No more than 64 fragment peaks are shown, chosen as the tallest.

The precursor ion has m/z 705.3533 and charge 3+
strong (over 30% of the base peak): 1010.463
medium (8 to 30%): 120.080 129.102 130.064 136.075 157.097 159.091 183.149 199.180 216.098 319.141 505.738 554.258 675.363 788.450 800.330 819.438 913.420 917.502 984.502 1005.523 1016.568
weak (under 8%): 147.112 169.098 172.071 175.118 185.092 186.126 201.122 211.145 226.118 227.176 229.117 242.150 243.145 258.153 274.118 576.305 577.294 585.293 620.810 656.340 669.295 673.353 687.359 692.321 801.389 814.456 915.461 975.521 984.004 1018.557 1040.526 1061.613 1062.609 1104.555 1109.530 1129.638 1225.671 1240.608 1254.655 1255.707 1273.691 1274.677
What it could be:
* GK[+57.0215]ITFSQWVPLMDESYR | likely
* [+57.0215]-GKITFSQWVPLMDESYR | unlikely
Same sequence; the site is what is uncertain.
Measured neutral mass: 2113.038 Da
Fragment ions for the leading candidate: 175.12: y(1); 554.26: y(4); 669.30: y(5); 800.33: y(6); 913.42: y(7); 1010.46: y(8); 505.74: y(8)^2; 1109.53: y(9); 243.15: b(2); 819.44: b(7); 1005.52: b(8); 226.12: b(2)-NH3; 183.15: int PL-CO; 211.15: int PL; 216.10: int SQ; 120.08: F immonium; 136.08: Y immonium; 159.09: W immonium

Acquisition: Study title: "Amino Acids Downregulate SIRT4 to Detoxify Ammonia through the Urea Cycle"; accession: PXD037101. The sample was taken from Mus musculus. The sample: material: liver; extract: carbamyl-lysine peptide immunoenrichment. Digested with trypsin. Run on Orbitrap Fusion Lumos, fragmented with HCD.